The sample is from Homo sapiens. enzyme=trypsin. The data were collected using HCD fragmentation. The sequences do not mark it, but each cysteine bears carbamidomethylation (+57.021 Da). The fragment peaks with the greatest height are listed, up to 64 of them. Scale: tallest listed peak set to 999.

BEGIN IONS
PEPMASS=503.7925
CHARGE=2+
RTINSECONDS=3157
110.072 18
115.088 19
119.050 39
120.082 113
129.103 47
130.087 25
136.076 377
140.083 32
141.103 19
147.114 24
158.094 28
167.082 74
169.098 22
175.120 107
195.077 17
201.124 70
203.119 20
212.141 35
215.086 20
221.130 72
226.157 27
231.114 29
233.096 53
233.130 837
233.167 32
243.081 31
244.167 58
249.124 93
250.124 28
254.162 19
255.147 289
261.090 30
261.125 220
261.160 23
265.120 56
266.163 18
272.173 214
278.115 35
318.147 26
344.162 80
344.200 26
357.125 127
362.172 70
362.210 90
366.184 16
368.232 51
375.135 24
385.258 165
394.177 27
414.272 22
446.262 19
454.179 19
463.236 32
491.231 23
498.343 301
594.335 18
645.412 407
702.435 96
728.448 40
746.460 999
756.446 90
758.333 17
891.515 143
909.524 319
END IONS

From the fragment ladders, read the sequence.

At charge 2+, a precursor m/z of 503.7925 gives a neutral mass of 1005.570 Da.

y ladder from the C-terminus, baseline water + proton = 19.018:
y1 175.120: +156.102 = R
y2 272.173: +97.053 = P
y3 385.258: +113.085 = L/I
y4 498.343: +113.085 = L/I
y5 645.412: +147.069 = F
y6 746.460: +101.048 = T
y7 909.524: +163.064 = Y
Gap from the last y ion to MH+: 97.05 = P

Reading from the N-terminal end, the b series starts at a proton (1.007):
b2 261.125: +260.118 = perhaps L/I + M(+15.99), or P + Y (order unknown)
b3 362.172: +101.047 = T

matched_peptide = PYTFLLPR; calculated_mass = 1005.565 Da. The ladders do not distinguish L from I.

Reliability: 0.99
Peaks accounted for: {"120.082": "Imm-F", "136.076": "Imm-Y", "158.094": "y1-NH3", "175.120": "y1", "221.130": "int(TF-CO)", "231.114": "int(TF-H2O)", "233.130": "a2", "233.167": "int(FL-CO)", "249.124": "int(TF)", "254.162": "y2-H2O", "255.147": "y2-NH3", "261.125": "b2", "261.160": "int(FL)", "265.120": "int(YT)", "272.173": "y2", "344.162": "b3-H2O", "344.200": "int(TFL-H2O)", "362.172": "b3", "362.210": "int(TFL)", "368.232": "y3-NH3", "385.258": "y3", "446.262": "y7-H2O^2", "491.231": "b4-H2O", "498.343": "y4", "645.412": "y5", "728.448": "y6-H2O", "746.460": "y6", "891.515": "y7-H2O", "909.524": "y7"}